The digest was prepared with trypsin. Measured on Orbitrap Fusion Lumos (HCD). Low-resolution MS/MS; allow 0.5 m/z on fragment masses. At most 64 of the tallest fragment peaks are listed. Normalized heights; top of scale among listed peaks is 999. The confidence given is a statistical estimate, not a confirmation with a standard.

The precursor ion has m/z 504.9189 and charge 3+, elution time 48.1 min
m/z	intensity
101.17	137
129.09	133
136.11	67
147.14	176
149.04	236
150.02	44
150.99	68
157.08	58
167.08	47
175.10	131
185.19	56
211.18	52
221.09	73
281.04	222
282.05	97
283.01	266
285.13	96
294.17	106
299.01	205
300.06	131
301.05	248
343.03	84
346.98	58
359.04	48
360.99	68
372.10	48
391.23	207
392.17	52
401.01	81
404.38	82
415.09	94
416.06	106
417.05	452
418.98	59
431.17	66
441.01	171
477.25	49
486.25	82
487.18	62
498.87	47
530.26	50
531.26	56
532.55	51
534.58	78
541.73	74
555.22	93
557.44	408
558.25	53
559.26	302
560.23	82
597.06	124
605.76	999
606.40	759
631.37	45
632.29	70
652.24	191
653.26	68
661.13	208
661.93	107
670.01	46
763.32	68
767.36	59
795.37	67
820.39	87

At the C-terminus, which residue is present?
Lysine, K.

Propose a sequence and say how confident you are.
* SSQPPADRDPAPFK (prob. 99%)

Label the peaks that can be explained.
y(1)-18: 129.09
y(1): 147.14
b(2)-18: 157.08
b(2): 175.10
b(3)-18: 285.13
y(2): 294.17
y(3): 391.23
y(3) isotope: 392.17
y(11)^3: 404.38
y(7)^2: 416.06
y(10)^2: 557.44
y(5): 559.26
y(5) isotope: 560.23
y(11)^2: 605.76
y(12)^2: 670.01

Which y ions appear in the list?
y1, y2, y3, y5, y7, y10, y11 and y12.